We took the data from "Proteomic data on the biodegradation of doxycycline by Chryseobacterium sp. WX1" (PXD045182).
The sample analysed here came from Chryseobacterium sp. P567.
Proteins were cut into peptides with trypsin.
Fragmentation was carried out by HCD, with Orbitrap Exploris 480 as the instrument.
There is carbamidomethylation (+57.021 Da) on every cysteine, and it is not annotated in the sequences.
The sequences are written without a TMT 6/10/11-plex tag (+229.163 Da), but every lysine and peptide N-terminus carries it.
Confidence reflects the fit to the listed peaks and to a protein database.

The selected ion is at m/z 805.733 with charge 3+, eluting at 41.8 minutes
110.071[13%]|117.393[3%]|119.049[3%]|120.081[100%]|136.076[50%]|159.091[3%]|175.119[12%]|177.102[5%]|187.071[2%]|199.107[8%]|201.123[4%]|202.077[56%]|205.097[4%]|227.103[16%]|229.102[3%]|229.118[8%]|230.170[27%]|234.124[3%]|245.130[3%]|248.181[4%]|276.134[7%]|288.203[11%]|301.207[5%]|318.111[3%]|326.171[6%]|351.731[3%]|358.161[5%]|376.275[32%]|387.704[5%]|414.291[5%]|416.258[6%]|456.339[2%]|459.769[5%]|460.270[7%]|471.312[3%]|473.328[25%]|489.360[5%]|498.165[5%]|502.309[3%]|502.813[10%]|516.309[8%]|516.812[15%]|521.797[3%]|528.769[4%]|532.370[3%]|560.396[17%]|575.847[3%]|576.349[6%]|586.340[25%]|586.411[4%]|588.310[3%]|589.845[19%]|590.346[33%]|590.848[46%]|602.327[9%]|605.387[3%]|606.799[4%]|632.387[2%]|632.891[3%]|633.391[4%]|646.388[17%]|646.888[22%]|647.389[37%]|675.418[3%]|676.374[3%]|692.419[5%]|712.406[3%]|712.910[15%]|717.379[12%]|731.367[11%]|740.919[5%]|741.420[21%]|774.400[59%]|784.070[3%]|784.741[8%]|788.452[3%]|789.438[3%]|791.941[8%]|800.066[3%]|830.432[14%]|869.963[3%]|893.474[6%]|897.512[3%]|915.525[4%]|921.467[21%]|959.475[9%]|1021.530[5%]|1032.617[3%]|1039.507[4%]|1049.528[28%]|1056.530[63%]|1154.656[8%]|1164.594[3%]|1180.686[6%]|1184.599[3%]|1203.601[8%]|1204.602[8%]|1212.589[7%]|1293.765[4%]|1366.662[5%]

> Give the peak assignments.
120.08 (imm(F)), 136.08 (imm(Y)), 175.12 (y1), 177.10 (internal GF-CO), 199.11 (internal PE-CO), 201.12 (internal EV-CO), 205.10 (internal GF), 227.10 (internal PE), 229.12 (internal EV), 230.17 (whole tag), 245.13 (internal FP), 276.13 (internal FQ), 288.20 (y2), 301.21 (b1), 326.17 (internal PEV), 358.16 (internal EVE), 414.29 (b2), 471.31 (b3), 528.77 (y9(2+)), 586.34 (b4), 602.33 (y5), 717.38 (b5), 731.37 (y6), 774.40 (b6), 830.43 (y7), 893.47 (a7), 921.47 (b7), 959.48 (y8), 1021.53 (a8), 1039.51 (y9-NH3), 1049.53 (b8), 1056.53 (y9), 1184.60 (a9), 1203.60 (y10), 1204.60 (y10 iso1), 1212.59 (b9), 1366.66 (y11)

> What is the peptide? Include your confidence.
AIGDMGFQYFPEVEANEIR [very high]

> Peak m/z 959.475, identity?
That's y8 at m/z 959.475, in other words the last 8 residues (EVEANEIR), charge 1+.